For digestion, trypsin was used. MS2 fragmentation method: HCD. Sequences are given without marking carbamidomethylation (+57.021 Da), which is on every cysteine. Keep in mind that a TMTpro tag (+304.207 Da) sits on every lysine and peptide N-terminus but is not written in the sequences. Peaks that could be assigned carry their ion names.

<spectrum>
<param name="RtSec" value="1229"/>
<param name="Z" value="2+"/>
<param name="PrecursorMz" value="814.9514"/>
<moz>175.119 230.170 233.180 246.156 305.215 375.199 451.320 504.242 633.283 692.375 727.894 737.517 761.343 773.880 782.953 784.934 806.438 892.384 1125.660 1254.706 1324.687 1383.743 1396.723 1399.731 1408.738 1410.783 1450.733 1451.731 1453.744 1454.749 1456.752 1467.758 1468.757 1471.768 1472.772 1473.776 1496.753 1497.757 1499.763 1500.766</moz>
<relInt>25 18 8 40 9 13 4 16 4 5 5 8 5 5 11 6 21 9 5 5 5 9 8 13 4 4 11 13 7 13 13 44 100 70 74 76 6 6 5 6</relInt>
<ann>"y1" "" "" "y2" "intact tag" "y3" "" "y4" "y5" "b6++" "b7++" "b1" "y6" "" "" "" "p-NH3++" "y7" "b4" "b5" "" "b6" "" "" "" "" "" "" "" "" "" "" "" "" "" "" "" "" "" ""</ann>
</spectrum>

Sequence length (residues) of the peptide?
Residue count: 8.

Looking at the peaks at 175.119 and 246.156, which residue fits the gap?
The interval measures 71.037 and matches alanine (A), residue mass 71.037.

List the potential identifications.
KMQEEEAR
Confidence: very high, 99%

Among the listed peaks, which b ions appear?
b1, b4, b5, b6 and b7.

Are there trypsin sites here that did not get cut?
1 found, after K1.